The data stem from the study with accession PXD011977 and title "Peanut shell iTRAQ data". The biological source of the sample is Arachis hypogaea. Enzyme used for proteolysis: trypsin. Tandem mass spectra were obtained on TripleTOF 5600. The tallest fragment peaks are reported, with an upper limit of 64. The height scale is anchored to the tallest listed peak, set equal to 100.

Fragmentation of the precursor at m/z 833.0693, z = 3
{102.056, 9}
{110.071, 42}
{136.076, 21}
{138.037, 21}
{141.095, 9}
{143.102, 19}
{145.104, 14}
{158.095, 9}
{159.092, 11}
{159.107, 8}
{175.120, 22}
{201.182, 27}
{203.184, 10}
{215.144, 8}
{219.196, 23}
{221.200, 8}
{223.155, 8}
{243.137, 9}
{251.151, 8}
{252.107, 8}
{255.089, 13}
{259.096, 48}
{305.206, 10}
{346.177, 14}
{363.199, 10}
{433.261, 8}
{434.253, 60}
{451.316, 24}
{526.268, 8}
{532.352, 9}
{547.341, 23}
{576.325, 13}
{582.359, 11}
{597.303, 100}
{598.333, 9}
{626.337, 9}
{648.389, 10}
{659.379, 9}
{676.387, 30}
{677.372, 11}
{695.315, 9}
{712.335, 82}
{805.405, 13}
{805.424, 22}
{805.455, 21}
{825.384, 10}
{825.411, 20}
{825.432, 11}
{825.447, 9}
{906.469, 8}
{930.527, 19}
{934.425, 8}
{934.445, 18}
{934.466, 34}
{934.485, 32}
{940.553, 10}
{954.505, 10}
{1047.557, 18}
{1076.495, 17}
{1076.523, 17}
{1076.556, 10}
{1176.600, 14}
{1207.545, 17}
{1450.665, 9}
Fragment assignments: 102.056 immonium E, 110.071 immonium H, 136.076 immonium Y, 158.095 y1-NH3, 175.120 y1, 223.155 int. HL-CO, 243.137 int. LE, 251.151 int. HL, 259.096 int. EE, 346.177 y3-NH3, 363.199 y3, 434.253 b1, 526.268 y4, 547.341 b2, 597.303 y5, 648.389 a3, 676.387 b3, 712.335 y6, 805.424 b4, 825.411 y7, 934.466 b5, 1047.557 b6, 1076.523 y10, 1176.600 b7, 1207.545 y11, 1450.665 y13
Peptide call: [iTRAQ8plex]-ELEEEIENMGGHLN[Deamidated]AYTSR (99%)
Elemental formula: C98[13C]7H165N28[15N]O39S
Mass error: +4.6 ppm
Matched intensity: 57%
Backbone bonds with an ion: 15 of 18
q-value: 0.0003
Residues whose order the peaks leave open: G10-H12, T17-S18